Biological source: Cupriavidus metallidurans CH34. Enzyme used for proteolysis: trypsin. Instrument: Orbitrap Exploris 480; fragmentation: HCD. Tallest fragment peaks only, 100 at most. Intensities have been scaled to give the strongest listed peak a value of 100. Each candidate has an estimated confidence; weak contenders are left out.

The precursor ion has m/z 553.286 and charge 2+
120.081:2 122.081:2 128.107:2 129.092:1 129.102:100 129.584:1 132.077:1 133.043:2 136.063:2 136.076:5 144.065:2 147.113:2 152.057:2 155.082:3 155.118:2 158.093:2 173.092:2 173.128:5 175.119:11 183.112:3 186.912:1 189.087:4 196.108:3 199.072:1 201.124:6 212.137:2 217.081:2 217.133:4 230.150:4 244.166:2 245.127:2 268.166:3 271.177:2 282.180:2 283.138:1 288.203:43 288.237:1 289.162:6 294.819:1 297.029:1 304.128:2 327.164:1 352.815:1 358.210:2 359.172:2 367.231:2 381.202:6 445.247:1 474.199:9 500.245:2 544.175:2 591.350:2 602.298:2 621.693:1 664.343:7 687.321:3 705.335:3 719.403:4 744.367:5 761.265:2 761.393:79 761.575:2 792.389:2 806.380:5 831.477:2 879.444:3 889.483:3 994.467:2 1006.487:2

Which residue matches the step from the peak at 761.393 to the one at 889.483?
The match is lysine (K): gap 128.090, residue mass 128.095.

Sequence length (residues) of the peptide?
9 amino acid residues.

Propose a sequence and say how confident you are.
DTKPFNDIR (confidence 0.99)

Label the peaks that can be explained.
- 120.081: imm(F)
- 158.093: y1-NH3
- 175.119: y1
- 189.087: a2
- 199.072: b2-H2O
- 212.137: TK-H2O internal
- 217.081: b2
- 217.133: PF-CO internal
- 230.150: TK internal
- 245.127: PF internal
- 271.177: y2-NH3
- 288.203: y2
- 327.164: b3-H2O
- 359.172: PFN internal
- 381.202: y6(2+)
- 445.247: y7(2+)
- 474.199: PFND internal
- 500.245: y4-NH3
- 664.343: y5
- 744.367: y6-NH3
- 761.393: y6
- 889.483: y7